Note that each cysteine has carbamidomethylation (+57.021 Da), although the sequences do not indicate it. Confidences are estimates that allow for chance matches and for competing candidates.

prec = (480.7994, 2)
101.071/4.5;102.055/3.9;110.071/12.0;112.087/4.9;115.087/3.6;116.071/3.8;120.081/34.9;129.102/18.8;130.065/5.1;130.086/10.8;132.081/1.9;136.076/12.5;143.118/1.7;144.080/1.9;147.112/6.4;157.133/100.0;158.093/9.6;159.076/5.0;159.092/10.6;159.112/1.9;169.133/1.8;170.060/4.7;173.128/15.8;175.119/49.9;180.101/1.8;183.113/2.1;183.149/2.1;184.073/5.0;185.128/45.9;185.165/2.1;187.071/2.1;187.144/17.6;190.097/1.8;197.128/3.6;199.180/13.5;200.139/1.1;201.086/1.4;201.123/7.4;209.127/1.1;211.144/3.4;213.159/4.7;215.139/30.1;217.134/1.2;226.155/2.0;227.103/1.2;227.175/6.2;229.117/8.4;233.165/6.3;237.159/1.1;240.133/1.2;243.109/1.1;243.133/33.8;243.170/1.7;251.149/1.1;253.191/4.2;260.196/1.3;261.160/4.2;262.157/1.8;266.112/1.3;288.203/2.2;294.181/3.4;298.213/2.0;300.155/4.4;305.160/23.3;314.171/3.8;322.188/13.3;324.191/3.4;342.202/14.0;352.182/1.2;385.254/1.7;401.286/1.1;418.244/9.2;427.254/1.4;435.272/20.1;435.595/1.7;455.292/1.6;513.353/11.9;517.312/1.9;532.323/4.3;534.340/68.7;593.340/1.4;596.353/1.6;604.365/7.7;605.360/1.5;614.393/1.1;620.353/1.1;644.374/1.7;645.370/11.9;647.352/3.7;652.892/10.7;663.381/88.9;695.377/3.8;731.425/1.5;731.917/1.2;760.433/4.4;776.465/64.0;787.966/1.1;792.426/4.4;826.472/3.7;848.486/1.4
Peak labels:
- a2, 157.13
- y5, 663.38
- y4, 534.34
- y6, 776.47
- y1, 175.12
- b2, 185.13
- immonium F, 120.08
- internal IE, 243.13
- internal IE-CO, 215.14
- y2-NH3, 305.16
- y3, 435.27
- internal IEV, 342.20
- internal LI-CO, 199.18
- y2, 322.19
- y5-H2O, 645.37
- y1-NH3, 158.09
- y3-NH3, 418.24
- internal EV, 229.12
- internal EV-CO, 201.12
- internal IF-CO, 233.17
- internal LI, 227.18
- immonium R-NH3, 112.09
- internal VI, 213.16
- internal IF, 261.16
- immonium E, 102.06
- internal IEV-H2O, 324.19
- internal VI-CO, 185.17
- b3, 298.21
- y4-NH3, 517.31
- b4, 427.25
Sequence: ALIEVIFR (confident)
PTMs: none
Chemical formula: C46H77N11O11
Theoretical neutral mass: 959.5804 Da
Precursor mass error: +4.0 ppm
Matched intensity: 71%
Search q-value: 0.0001
From protein: Developmental regulator flbA (NCU08319, V5IQ27)
Residues: 433-440
Order not fixed by the main ion series: A1-L2

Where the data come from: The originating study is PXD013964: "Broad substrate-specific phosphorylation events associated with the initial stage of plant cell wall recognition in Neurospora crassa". Sample organism: Neurospora crassa. Recorded for this sample: strain: FGSC 2489; genotype: wild type; medium: Vogel's salts, pre-grown on 2% sucrose; treatment: glucomannodextrins; dose: 2 mM; time: 2 minute. Digestion enzyme: trypsin. Data acquired on Q Exactive.